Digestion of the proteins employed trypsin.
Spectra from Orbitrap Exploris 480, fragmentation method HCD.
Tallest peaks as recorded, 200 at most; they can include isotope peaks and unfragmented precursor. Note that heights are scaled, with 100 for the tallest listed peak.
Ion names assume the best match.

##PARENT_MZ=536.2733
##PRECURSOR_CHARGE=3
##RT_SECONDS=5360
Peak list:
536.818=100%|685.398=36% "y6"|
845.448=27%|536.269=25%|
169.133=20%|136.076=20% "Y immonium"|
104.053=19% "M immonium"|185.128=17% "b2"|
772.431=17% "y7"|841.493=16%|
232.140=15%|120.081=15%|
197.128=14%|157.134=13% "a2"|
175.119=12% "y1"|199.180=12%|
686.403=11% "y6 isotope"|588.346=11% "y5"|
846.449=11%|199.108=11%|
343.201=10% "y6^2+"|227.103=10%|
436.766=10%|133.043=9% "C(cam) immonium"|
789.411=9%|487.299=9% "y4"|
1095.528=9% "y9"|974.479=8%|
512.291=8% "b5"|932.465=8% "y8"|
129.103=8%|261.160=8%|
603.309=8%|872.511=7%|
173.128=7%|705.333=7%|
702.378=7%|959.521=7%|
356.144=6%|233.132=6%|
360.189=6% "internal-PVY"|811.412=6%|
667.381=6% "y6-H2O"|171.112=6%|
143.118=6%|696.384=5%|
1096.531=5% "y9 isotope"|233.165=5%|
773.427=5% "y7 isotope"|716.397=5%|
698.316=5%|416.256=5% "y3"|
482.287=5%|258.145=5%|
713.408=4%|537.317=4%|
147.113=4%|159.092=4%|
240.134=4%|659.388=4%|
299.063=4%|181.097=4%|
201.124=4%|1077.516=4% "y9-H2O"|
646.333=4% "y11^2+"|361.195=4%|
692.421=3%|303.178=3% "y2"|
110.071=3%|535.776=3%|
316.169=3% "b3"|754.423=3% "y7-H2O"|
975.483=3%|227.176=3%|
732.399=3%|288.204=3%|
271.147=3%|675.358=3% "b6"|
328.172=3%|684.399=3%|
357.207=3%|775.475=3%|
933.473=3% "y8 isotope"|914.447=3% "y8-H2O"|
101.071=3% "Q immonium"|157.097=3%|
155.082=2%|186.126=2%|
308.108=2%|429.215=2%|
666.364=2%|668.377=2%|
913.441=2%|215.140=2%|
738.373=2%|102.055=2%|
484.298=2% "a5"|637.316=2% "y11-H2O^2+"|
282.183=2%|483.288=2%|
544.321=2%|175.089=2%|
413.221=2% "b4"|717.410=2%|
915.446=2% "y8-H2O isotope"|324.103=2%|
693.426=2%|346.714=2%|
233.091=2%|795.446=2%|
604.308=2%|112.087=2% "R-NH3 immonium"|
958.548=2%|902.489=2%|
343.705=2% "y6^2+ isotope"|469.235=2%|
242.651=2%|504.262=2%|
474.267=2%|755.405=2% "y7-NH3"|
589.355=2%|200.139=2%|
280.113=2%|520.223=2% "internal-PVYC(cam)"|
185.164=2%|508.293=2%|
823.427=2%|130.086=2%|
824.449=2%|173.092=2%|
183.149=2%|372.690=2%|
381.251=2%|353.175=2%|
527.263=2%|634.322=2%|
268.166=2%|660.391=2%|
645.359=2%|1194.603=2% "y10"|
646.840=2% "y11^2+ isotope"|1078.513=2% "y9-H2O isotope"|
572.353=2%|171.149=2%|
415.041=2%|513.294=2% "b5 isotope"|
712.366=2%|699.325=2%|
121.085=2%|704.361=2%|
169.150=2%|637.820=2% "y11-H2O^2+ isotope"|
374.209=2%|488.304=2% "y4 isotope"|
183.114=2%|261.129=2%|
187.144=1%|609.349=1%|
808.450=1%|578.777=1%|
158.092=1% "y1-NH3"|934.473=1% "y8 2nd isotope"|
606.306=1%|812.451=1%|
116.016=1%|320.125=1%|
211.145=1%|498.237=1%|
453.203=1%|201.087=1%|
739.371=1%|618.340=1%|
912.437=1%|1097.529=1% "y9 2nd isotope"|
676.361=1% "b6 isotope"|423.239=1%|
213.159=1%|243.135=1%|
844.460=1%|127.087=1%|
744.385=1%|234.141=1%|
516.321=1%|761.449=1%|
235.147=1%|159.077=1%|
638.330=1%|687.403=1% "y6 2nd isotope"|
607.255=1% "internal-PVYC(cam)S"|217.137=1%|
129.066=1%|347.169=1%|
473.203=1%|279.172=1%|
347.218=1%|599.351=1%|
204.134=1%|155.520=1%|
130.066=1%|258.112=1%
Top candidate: LAMPVYC(cam)SPTALQR
Est. probability: 99%
Formula: C70H115N19O20S2
Calculated mass: 1605.8007 Da
Error: -1.6 ppm
Backbone bonds with an ion: 12 of 13
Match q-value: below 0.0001